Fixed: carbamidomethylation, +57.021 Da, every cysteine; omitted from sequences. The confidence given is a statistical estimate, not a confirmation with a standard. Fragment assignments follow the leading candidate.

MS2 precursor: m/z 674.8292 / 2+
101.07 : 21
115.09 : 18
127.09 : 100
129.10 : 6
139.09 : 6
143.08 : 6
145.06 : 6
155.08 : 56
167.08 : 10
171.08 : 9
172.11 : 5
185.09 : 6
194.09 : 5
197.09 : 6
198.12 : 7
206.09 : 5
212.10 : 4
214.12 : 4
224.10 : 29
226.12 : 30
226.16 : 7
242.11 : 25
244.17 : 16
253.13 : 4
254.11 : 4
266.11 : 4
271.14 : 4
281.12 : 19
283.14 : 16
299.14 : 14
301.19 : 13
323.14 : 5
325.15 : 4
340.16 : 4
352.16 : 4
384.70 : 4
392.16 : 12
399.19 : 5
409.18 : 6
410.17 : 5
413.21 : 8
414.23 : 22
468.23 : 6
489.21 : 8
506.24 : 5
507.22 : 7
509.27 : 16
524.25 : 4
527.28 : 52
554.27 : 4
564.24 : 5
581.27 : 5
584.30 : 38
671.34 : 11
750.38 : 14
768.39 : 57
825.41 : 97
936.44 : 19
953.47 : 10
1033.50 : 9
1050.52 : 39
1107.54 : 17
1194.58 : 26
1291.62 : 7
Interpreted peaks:
* 127.09 = a2
* 825.41 = y9
* 768.39 = y8
* 155.08 = b2
* 527.28 = y5
* 1050.52 = y11
* 584.30 = y6
* 226.12 = internal PQ
* 224.10 = b3-18
* 1194.58 = y13
* 242.11 = b3
* 414.23 = y4
* 101.07 = imm Q
* 281.12 = b4-18
* 936.44 = y10-17
* 1107.54 = y12
* 244.17 = y2
* 283.14 = internal GPQ
* 750.38 = y8-18
* 299.14 = b4
* 301.19 = y3
* 671.34 = y7
* 953.47 = y10
* 167.08 = internal PS-18
* 171.08 = internal GP[Oxidation]
* 1033.50 = y11-17
* 226.16 = y2-18
* 507.22 = b6-17
* 1291.62 = y14
* 198.12 = internal PQ-28
* 129.10 = y1-18
* 143.08 = internal GP[Oxidation]-28
* 145.06 = internal SG
* 468.23 = y10-18^2
* 185.09 = internal PS
* 506.24 = b6-18
* 581.27 = b7
* 564.24 = b7-17
* 554.27 = y12^2
* 271.14 = a4
* 340.16 = internal GPQG
* 384.70 = y8^2
* 524.25 = b6
* 214.12 = a3
Best match: GPSGPQGPSGP[Oxidation]P[Oxidation]GPK, high
Modifications: oxidation on P11 and oxidation on P12
Molecular formula: C57H89N17O21
Monoisotopic mass: 1347.6419 Da
Bond coverage: 13 of 14

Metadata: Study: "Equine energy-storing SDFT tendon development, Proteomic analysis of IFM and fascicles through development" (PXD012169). This one is from Equus caballus. Sample conditions: material: superficial digital flexor tendon fascicles; time: 0 days (not weight-bearing). Protease for the digest: trypsin. The instrument used was Q Exactive.